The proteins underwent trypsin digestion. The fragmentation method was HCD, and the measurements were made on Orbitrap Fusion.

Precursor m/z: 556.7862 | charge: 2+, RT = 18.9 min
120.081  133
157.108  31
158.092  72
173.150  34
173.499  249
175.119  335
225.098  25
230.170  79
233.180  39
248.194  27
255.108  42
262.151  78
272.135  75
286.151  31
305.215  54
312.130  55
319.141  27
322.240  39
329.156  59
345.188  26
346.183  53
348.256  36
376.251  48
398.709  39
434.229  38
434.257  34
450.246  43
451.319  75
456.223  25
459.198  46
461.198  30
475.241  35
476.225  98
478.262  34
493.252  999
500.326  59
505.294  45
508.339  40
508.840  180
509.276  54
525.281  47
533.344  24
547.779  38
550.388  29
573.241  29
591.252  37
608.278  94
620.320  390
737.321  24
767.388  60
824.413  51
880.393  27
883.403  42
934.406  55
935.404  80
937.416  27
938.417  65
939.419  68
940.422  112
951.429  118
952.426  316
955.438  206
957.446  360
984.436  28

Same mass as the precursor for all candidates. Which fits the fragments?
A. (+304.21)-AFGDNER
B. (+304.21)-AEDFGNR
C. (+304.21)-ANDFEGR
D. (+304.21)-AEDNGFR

B
Series b and y, matched ions: 3 for A, 10 for B, 3 for C and 7 for D.

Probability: 99%
Peak annotations:
y1+ 175.119
y3+ 346.183
y4+ 493.252
y5+ 608.278
y6+ 737.321
b1+ 376.251
b2+ 505.294
b3+ 620.320
b4+ 767.388
b5+ 824.413
y1-H2O+ 157.108
y1-NH3+ 158.092
y2-NH3+ 272.135
y3-NH3+ 329.156
y4-H2O+ 475.241
y4-NH3+ 476.225
y5-NH3+ 591.252
a1+ 348.256
parent-H2O++ 547.779
internal-FGN 319.141
F immonium 120.081
intact tag 305.215